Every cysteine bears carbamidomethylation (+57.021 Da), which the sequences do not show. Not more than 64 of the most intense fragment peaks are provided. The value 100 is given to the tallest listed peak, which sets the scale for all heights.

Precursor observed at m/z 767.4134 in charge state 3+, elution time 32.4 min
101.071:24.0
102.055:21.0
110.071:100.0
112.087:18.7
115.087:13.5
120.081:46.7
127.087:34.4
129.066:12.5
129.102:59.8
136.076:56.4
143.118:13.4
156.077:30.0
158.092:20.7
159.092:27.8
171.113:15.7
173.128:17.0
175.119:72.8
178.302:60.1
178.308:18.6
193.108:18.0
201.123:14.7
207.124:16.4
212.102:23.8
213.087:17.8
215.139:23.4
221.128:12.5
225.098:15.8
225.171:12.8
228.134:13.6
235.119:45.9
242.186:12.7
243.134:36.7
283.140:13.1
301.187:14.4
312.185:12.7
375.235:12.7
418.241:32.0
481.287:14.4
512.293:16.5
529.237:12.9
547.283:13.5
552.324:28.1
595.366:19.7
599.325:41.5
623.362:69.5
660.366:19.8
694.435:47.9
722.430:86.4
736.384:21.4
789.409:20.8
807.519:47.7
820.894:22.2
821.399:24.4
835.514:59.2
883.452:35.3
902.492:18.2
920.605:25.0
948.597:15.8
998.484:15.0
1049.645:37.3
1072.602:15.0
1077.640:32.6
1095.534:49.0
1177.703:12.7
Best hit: RIPNAAVLLEQPN(deam)FHSHTVR - confident
PTMs: deamidation on N13
Bonds covered: 15 of 19
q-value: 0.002
Neutral mass: 2299.218 Da
Residues the ladder does not order: R1-N4, T18-V19
Peaks accounted for: imm. Q at 101.071; imm. E at 102.055; imm. H at 110.071; imm. R-NH3 at 112.087; imm. F at 120.081; b2-NH3²⁺ at 127.087; internal AV-CO at 143.118; y1-NH3 at 158.092; internal AV at 171.113; internal TV-CO at 173.128; y1 at 175.119; internal TV at 201.123; internal PN at 212.102; internal PN(deam) at 213.087; internal LE-CO at 215.139; internal HS at 225.098; internal LE at 243.134; internal PNA at 283.140; b6²⁺ at 312.185; y3 at 375.235; b4 at 481.287; y4 at 512.293; b5 at 552.324; a6 at 595.366; y5 at 599.325; b6 at 623.362; a7 at 694.435; b7 at 722.430; y6 at 736.384; a8 at 807.519; b8 at 835.514; y7 at 883.452; a9 at 920.605; b9 at 948.597; y8 at 998.484; a10 at 1049.645; b10 at 1077.640; y9 at 1095.534

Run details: Sampled organism(s): Scylla paramamosain. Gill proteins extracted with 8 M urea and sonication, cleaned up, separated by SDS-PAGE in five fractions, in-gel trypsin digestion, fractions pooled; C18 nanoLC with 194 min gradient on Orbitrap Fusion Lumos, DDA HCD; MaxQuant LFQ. Digestion enzyme: trypsin. The mass spectrometer used was Orbitrap Fusion Lumos, with HCD as the fragmentation method.